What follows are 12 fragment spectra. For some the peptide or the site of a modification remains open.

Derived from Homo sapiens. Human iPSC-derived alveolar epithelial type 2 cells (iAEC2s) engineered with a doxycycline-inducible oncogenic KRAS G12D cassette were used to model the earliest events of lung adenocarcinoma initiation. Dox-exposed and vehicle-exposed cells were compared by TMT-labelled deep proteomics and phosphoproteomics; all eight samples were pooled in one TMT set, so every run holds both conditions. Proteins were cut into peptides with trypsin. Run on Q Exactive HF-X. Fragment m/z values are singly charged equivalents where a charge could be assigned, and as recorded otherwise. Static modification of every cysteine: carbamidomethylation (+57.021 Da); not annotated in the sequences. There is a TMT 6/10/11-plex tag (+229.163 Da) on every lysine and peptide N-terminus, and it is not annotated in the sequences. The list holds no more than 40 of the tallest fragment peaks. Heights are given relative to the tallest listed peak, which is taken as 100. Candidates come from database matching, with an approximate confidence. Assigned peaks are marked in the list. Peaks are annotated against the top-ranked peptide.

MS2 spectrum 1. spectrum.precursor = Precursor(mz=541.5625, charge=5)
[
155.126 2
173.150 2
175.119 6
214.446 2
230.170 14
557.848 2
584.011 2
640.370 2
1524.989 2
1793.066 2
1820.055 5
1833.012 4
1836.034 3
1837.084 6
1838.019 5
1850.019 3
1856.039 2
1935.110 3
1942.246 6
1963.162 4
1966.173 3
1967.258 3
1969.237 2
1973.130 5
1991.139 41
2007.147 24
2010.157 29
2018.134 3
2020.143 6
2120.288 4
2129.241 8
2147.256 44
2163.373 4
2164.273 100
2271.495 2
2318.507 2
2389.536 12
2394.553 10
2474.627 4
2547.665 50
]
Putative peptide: unassigned
Measured neutral mass: 2702.776 Da

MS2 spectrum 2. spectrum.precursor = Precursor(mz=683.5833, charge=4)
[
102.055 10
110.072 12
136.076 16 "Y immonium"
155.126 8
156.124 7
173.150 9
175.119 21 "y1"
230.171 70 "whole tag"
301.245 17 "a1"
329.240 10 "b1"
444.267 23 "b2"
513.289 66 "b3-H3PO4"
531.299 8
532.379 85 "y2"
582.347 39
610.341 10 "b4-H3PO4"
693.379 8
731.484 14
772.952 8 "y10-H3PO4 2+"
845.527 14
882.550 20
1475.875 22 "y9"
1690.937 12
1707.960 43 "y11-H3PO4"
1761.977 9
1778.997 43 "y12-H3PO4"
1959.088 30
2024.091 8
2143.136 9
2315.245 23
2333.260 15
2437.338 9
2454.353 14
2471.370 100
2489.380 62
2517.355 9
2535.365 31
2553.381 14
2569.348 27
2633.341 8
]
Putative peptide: VDS(+79.97)PM(+15.99)AYS(+79.97)SNGKVNDKR
Estimated confidence: very likely
Modifications: phosphorylation on S3, oxidation on M5 and phosphorylation on S8 | Measured neutral mass: 2730.304 Da

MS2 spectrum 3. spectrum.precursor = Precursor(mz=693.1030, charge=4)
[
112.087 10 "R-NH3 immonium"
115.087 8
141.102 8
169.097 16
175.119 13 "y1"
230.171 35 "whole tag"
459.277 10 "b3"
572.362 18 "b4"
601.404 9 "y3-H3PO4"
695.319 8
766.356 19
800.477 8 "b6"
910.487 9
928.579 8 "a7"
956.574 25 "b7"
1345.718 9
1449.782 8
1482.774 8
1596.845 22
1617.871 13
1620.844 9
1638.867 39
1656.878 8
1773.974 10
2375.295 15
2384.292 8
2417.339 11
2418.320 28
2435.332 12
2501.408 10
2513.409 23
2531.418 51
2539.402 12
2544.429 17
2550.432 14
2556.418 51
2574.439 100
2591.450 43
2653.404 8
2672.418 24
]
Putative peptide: ASALIDRPAPYFERSS(+79.97)S(+79.97)KR
Estimated confidence: long shot
Not ruled out: ASALIDRPAPYFERS(+79.97)SS(+79.97)KR - long shot; ASALIDRPAPY(+79.97)FERSSS(+79.97)KR - long shot; ASALIDRPAPYFERS(+79.97)S(+79.97)SKR - long shot
Measured neutral mass: 2768.383 Da

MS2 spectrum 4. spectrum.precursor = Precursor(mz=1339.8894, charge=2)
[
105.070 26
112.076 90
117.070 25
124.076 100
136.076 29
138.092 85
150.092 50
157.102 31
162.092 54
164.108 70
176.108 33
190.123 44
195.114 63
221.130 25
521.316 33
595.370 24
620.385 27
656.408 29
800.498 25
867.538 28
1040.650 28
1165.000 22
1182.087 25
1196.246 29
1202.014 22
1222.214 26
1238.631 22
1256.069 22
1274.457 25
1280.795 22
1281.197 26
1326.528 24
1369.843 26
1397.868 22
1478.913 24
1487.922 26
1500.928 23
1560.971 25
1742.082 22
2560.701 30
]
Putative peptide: unassigned
Measured neutral mass: 2677.764 Da

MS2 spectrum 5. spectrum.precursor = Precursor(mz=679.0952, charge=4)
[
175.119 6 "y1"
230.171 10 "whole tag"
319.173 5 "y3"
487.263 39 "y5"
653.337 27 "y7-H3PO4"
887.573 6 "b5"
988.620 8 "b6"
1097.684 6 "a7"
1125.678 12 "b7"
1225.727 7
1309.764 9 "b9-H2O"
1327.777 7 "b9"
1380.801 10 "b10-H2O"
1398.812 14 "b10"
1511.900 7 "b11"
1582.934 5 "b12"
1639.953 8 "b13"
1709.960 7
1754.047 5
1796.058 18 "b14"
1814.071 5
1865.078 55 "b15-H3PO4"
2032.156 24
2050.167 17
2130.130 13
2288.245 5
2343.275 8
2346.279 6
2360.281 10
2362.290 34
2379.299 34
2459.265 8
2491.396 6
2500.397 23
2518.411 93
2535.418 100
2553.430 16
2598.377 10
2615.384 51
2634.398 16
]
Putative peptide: SAAAKTHTTALAGRS(+79.97)PS(+79.97)PASGR
Estimated confidence: near certain
Modifications: phosphorylation on S15 and phosphorylation on S17 | Measured neutral mass: 2712.352 Da

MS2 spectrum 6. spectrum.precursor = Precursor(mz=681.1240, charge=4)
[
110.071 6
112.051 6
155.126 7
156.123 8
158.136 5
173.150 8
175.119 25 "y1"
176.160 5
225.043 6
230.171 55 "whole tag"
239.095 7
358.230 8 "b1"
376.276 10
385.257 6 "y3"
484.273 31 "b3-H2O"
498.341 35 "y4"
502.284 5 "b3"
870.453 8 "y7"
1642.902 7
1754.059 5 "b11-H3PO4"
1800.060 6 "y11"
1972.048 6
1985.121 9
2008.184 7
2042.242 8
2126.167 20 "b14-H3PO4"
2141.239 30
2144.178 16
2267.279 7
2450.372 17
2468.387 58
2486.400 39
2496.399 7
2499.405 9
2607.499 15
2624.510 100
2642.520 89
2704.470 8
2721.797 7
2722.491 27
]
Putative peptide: QGSPGS(+79.97)VSKQKPCDLPLR
Estimated confidence: likely
Not ruled out: QGS(+79.97)PGSVSKQKPCDLPLR - long shot
Measured neutral mass: 2720.467 Da

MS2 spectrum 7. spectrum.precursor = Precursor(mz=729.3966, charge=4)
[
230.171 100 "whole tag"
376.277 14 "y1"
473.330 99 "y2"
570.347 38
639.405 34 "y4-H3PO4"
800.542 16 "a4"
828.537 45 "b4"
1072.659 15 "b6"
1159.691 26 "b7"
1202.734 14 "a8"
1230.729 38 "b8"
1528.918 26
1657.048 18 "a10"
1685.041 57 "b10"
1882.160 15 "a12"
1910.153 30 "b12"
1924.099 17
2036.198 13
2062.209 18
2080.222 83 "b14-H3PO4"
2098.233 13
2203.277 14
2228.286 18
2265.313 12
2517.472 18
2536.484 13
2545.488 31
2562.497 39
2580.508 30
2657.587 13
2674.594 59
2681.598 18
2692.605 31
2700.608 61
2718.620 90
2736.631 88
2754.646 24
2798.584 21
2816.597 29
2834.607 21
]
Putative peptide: SGPKPFSAPKPQTS(+79.97)PS(+79.97)PK
Estimated confidence: likely
Not ruled out: SGPKPFSAPKPQT(+79.97)SPS(+79.97)PK - long shot
Measured neutral mass: 2913.557 Da

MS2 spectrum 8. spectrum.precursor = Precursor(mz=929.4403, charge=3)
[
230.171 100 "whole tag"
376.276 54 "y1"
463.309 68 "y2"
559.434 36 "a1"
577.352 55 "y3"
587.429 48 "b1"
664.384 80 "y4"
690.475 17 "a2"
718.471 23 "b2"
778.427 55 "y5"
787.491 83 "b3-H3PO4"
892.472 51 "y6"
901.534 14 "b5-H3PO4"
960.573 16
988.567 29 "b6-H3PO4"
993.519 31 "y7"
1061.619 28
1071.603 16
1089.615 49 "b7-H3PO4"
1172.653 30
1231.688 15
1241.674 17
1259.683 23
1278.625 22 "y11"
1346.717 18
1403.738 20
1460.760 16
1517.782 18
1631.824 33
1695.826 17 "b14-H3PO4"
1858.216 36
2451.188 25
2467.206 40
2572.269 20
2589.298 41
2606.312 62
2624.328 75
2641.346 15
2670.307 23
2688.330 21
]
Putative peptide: KMS(+79.97)GGSTM(+15.99)SSGGGNTNNSNSK
Estimated confidence: toss-up
Not ruled out: KMSGGS(+79.97)TM(+15.99)SSGGGNTNNSNSK - long shot; KMSGGSTM(+15.99)SS(+79.97)GGGNTNNSNSK - long shot; KMSGGSTM(+15.99)S(+79.97)SGGGNTNNSNSK - long shot
Measured neutral mass: 2785.299 Da

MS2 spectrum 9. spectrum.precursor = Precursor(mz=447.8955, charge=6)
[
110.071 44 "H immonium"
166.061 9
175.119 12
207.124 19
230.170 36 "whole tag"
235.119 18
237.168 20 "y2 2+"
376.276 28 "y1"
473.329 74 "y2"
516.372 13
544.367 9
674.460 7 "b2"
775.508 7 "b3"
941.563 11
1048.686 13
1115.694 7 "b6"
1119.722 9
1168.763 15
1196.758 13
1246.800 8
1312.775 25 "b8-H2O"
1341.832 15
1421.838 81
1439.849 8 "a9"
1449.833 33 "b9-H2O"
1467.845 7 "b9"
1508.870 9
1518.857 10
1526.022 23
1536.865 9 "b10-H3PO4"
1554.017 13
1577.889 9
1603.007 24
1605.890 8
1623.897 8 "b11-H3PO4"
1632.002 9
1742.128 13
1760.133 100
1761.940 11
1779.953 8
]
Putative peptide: SKTPSRQSHS(+79.97)SSS(+79.97)PHPK
Estimated confidence: long shot
Not ruled out: SKTPSRQSHSS(+79.97)SS(+79.97)PHPK - long shot; SKTPSRQSHSSS(+79.97)S(+79.97)PHPK - long shot; SKTPSRQSHS(+79.97)SS(+79.97)SPHPK - long shot
Measured neutral mass: 2681.329 Da

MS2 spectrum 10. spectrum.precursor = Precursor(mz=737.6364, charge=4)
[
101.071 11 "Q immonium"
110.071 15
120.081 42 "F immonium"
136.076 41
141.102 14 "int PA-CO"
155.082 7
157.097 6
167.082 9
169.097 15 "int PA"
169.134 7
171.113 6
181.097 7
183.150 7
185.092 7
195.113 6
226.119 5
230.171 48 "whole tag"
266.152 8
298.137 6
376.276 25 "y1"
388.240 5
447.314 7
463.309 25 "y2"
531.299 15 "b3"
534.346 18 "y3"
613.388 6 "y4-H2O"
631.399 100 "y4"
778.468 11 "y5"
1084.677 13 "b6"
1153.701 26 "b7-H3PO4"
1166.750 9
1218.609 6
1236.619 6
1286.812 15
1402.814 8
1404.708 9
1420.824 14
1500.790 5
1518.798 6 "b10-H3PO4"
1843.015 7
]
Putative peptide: TAEPVKS(+79.97)PTS(+79.97)PTQNLFPASK
Estimated confidence: likely
Not ruled out: TAEPVKS(+79.97)PT(+79.97)SPTQNLFPASK - long shot
Measured neutral mass: 2946.516 Da

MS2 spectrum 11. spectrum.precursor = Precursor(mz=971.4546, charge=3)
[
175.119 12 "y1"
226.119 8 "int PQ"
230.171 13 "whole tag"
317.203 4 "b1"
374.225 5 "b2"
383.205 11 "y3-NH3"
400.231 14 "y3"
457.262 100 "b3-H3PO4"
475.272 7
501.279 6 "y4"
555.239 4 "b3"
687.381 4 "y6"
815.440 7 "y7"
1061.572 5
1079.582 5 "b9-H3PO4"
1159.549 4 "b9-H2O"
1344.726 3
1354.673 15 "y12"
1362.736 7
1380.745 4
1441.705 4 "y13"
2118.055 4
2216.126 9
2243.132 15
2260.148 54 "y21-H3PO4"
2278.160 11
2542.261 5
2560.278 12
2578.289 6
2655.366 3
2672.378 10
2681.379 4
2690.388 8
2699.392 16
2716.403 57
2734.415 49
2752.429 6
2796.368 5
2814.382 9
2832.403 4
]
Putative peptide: SGT(+79.97)PPRQGSIT(+79.97)SPQANEQSVTPQR
Estimated confidence: toss-up
Not ruled out: SGT(+79.97)PPRQGSITS(+79.97)PQANEQSVTPQR - long shot; SGT(+79.97)PPRQGS(+79.97)ITSPQANEQSVTPQR - long shot
Measured neutral mass: 2911.342 Da

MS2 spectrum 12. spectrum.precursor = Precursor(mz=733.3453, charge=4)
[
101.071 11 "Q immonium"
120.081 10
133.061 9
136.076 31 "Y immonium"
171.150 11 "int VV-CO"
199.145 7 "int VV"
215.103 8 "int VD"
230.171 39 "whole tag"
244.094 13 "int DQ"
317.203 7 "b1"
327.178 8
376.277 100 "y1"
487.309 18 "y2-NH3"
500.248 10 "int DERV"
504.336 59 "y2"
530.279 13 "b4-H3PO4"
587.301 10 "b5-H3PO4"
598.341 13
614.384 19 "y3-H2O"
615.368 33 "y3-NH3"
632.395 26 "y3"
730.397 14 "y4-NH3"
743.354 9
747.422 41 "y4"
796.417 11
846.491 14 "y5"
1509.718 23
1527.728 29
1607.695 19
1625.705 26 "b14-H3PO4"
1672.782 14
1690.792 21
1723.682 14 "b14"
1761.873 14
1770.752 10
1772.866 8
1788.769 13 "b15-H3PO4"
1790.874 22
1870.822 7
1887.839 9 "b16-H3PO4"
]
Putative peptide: SSGS(+79.97)GS(+79.97)SVADERVDYVVVDQQK
Estimated confidence: long shot
Not ruled out: SS(+79.97)GSGS(+79.97)SVADERVDYVVVDQQK - long shot; SSGS(+79.97)GSS(+79.97)VADERVDYVVVDQQK - long shot; SS(+79.97)GSGSS(+79.97)VADERVDYVVVDQQK - long shot
Measured neutral mass: 2929.352 Da